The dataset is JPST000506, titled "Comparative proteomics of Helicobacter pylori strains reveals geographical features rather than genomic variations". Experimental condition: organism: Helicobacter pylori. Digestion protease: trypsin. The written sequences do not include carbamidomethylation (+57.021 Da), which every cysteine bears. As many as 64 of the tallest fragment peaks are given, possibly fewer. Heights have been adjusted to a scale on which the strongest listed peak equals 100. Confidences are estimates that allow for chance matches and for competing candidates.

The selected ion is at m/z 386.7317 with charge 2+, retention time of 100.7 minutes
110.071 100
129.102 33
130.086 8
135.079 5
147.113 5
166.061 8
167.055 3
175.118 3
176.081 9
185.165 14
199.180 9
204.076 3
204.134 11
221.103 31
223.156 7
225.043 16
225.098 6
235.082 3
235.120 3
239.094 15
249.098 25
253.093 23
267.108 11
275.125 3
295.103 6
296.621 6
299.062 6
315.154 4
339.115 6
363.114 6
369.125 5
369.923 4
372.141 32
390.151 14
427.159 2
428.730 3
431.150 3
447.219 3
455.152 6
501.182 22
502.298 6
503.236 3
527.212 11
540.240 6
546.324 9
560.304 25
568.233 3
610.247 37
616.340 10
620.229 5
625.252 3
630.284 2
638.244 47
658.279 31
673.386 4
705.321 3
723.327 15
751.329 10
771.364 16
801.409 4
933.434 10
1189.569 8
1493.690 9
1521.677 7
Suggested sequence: VIINEGK
ID confidence: very likely, 90%
Close rivals: none in contention
Mods: none | Monoisotopic mass: 771.4491 Da | Error: -0.3 ppm | Cleavages seen: 5 of 6 | Protein: Uncharacterized RNA pseudouridine synthase HP_1459 (HP_1459, P55986) | Organism: Helicobacter pylori | Order not fixed by the main ion series: N4-E5
Peak annotations:
129.102 → y(1)-H2O
130.086 → y(1)-NH3
147.113 → y(1)
185.165 → a(2)
204.134 → y(2)
447.219 → y(4)
560.304 → y(5)
673.386 → y(6)